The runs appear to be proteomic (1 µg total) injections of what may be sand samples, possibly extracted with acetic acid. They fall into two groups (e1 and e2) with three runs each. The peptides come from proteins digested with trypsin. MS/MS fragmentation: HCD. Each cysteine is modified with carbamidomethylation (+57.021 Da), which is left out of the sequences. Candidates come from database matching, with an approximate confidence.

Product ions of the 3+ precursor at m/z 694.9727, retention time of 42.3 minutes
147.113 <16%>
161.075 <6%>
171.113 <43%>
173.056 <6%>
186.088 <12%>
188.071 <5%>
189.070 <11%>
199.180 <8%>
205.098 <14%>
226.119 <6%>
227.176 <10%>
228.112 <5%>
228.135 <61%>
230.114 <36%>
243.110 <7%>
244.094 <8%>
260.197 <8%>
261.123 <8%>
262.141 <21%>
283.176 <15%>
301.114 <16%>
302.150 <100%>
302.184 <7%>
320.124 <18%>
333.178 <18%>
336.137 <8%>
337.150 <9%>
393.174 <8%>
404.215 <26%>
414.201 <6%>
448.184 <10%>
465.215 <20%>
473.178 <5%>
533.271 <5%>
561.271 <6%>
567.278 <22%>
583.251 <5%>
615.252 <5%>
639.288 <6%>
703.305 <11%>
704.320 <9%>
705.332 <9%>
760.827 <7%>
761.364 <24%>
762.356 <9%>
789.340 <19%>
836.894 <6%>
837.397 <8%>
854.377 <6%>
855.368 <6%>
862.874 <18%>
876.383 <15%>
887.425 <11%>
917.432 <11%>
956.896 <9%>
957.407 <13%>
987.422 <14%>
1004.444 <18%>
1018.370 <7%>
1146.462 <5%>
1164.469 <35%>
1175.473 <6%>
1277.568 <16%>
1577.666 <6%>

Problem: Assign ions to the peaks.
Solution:
ion	m/z
y1	147.11
y2	262.14
y3	333.18
y4	404.22
y5	567.28
y7	761.36
y8	876.38
y9	1004.44
y10	1164.47
y11	1277.57
y11^2+	639.29
y12^2+	703.31
y13^2+	760.83
y14	1577.67
y14^2+	789.34
y15^2+	862.87
y17^2+	956.90
b2	171.11
b3	228.14
y9-NH3	987.42
y10-H2O	1146.46
int(GM-CO)	161.08
int(GD)	173.06
int(GM)	189.07
int(FG)	205.10
int(DQ)	244.09
int(GDQ)	301.11
int(FGD)	320.12
int(GMF)	336.14
int(GDQL)	414.20
int(FGDQ)	448.18
int(DGHY)	473.18

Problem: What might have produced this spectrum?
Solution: AVGMFGDQLCQDGHYAADK - 99%

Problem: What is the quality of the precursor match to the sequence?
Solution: The expected m/z is 694.9718, making the error +1.3 ppm.

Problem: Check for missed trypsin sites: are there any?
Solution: Zero.

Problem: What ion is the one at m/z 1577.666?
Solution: What appears at m/z 1577.666 is y14, namely the last 14 residues (GDQLCQDGHYAADK), charge 1+.